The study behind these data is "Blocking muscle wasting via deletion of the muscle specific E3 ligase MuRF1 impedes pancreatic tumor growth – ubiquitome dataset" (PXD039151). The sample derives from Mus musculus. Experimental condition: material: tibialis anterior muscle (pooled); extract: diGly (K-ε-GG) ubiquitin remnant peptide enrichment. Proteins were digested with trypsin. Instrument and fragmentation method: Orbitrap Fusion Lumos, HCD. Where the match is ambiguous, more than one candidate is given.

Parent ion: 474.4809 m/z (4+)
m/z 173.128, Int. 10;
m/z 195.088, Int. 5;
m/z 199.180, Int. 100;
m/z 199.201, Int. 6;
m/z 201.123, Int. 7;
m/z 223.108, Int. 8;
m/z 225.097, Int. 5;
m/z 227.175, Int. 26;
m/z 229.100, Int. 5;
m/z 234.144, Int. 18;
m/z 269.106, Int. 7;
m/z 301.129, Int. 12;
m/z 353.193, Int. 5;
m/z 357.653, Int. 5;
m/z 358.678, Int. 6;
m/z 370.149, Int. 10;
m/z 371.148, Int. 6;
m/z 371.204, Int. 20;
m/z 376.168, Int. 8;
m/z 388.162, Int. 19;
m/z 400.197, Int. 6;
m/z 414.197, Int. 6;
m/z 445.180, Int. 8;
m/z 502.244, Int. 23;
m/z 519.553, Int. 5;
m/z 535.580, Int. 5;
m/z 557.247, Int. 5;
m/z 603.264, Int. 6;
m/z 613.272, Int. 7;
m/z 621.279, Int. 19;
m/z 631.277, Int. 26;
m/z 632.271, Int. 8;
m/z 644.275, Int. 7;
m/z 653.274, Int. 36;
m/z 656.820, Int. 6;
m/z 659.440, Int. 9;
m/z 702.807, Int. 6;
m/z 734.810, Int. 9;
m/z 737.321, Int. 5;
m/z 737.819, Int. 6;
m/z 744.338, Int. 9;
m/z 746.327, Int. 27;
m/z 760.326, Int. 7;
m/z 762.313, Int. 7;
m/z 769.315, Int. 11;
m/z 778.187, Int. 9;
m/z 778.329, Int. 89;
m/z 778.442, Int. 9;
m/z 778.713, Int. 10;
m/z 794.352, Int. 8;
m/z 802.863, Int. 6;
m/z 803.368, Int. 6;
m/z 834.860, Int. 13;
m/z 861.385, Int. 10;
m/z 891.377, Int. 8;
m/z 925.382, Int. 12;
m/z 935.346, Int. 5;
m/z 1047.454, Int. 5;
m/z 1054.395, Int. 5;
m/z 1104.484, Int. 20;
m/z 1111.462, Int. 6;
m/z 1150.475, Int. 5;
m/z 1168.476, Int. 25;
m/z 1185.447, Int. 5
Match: LLLSYHGWM(ox)FEMHSK
Assignment confidence: 0.99
Next best: none found
Modifications: oxidation on M9
Formula: C88H127N21O22S2
Calculated mass: 1893.8906 Da
Backbone bonds with an ion: 11 of 14
Protein: Carnitine O-palmitoyltransferase 1, muscle isoform (Cpt1b, Q924X2)
Position in protein: 130-144
Species: Mus musculus
Precursor neutral mass: 1893.894 Da
Order taken from the database: M9-F10, S14-K15
Labelled peaks:
y(2) 234.144
y(3) 371.204
y(4) 502.244
y(5) 631.277
y(7) 925.382
y(8) 1111.462
y(9) 1168.476
y(10)++ 653.274
y(11)++ 734.810
y(12)++ 778.329
y(13)++ 834.860
b(2) 227.175
y(3)-H2O 353.193
y(5)-H2O 613.272
y(6)-H2O 760.326
y(7)-CH4SO 861.385
y(9)-CH4SO 1104.484
y(9)-H2O 1150.475
y(10)-CH4SO++ 621.279
y(10)-H2O++ 644.275
y(11)-CH4SO++ 702.807
y(12)-CH4SO++ 746.327
y(12)-H2O++ 769.315
y(13)-CH4SO++ 802.863
a(2) 199.180
int LS-CO 173.128
int HG 195.088
int LS 201.123
int HS 225.097
int MH 269.106
int YH 301.129
int SYH-H2O 370.149
int SYH 388.162
int SYHG 445.180
y(13)-CH4SO++ isotope 803.368